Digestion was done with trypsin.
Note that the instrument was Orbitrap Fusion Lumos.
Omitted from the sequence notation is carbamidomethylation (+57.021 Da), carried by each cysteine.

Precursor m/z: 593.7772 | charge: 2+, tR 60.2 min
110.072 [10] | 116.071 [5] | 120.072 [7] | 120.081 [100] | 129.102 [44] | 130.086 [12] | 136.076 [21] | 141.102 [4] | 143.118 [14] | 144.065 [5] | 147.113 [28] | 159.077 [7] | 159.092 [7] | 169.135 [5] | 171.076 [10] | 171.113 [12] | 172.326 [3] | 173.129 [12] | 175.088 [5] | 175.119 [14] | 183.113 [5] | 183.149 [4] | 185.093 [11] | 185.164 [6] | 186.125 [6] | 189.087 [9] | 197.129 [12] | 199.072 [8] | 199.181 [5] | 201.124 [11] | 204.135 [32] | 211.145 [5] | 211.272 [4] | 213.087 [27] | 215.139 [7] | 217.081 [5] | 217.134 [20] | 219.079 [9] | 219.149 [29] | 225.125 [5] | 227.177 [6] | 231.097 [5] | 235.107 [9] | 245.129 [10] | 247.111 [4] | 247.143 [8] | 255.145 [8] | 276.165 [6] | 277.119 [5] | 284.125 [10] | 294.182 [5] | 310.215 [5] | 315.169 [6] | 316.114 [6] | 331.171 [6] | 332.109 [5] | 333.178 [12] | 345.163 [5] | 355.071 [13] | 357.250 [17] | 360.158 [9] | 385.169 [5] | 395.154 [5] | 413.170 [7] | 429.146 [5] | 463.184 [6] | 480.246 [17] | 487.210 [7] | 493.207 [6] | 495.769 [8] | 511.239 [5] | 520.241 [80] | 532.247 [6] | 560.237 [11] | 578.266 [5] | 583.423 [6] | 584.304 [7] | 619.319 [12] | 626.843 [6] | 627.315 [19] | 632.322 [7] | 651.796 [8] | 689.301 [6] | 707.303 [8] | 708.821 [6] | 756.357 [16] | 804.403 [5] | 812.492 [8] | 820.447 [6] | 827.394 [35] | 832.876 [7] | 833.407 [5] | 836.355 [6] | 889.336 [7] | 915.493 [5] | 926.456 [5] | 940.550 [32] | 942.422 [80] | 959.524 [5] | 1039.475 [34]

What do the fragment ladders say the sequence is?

Converting the precursor at m/z 593.7772 (2+) to neutral mass gives 1185.540 Da.

Beginning at water plus a proton (19.018), read the y ions from the C-terminus:
y1 147.113: +128.095 = K
y2 204.135: +57.022 = G
y3 333.178: +129.043 = perhaps E
y4 480.246: +147.068 = F
y5 627.315: +147.069 = F
y6 756.357: +129.042 = E
y7 827.394: +71.037 = A
y8 942.422: +115.028 = D
y9 1039.475: +97.053 = P
Gap from the last y ion to MH+: 147.07 = F

b series read N-terminus first; origin at a proton (1.007):
b2 245.129: +244.122 = a gap (could be F + P, or L/I + M, in either order)
b3 360.158: +115.029 = D
b5 560.237: +200.079 = a gap (could be A + E, in either order)
b6 707.303: +147.066 = F

These steps get as far as FPDAEFF<gap 129.043>GK, leaving the gaps open.

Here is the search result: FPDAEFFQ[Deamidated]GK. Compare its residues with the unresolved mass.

129.043 = Q[Deamidated] (calculated 129.043)
Whole peptide: calculated 1185.534 Da, measured 1185.540.

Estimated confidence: 99%
Interpreted peaks: 120.08 F immonium, 129.10 y1-H2O, 130.09 y1-NH3, 147.11 y1, 185.09 int PD-CO, 186.13 y2-H2O, 204.14 y2, 213.09 int PD, 217.13 a2, 245.13 b2, 277.12 int EF, 284.13 int PDA, 315.17 y3-H2O, 316.11 int DAE, 333.18 y3, 360.16 b3, 413.17 int PDAE, 463.18 int DAEF, 480.25 y4, 511.24 y9-H2O++, 520.24 y9++, 560.24 b5, 627.32 y5, 689.30 b6-H2O, 707.30 b6, 756.36 y6, 827.39 y7, 836.36 b7-H2O, 942.42 y8, 1039.48 y9